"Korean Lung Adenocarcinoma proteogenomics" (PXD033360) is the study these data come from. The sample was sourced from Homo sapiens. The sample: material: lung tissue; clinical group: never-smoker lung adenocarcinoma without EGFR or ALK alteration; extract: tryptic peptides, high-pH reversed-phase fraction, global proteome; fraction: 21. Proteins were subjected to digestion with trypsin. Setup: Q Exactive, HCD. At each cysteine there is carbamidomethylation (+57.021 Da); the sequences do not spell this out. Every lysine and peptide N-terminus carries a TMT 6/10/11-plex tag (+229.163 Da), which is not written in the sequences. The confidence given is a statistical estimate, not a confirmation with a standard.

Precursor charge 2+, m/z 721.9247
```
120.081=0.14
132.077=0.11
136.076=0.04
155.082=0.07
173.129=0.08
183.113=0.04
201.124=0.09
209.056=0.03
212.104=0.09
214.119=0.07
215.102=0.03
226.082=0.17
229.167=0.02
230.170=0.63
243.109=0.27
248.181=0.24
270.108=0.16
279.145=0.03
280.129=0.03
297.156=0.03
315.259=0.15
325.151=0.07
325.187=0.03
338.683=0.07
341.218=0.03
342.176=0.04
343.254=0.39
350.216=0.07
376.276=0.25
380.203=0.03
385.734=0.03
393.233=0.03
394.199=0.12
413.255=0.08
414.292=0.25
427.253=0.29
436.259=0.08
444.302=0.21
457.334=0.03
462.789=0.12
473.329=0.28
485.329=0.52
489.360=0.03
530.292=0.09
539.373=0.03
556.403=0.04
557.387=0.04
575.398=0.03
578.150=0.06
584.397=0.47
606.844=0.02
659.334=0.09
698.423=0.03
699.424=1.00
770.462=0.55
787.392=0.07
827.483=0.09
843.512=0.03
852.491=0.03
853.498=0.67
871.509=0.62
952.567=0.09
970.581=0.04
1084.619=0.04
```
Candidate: LAAVDATVNQVL (99%)
Molecular formula: C61[13C]4H112N15[15N]O20; Monoisotopic mass: 1441.8343 Da; Error: +0.4 ppm; Cleavages seen: 9 of 11; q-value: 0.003; Species: Homo sapiens; Measured neutral mass: 1441.835 Da; Peptide ends: one end was not made by the enzyme; Order not fixed by the main ion series: Q10-L12
Ions assigned: 173.129 [int TV-CO] | 183.113 [int TV-H2O] | 201.124 [int TV] | 214.119 [int VN] | 215.102 [int VD] | 230.170 [whole tag] | 243.109 [int NQ] | 315.259 [a1] | 341.218 [y3-H2O] | 342.176 [int VNQ] | 343.254 [b1] | 414.292 [b2] | 457.334 [a3] | 485.329 [b3] | 556.403 [a4] | 584.397 [b4] | 699.424 [b5] | 770.462 [b6] | 843.512 [a7] | 853.498 [b7-H2O] | 871.509 [b7] | 952.567 [b8-H2O] | 970.581 [b8] | 1084.619 [b9]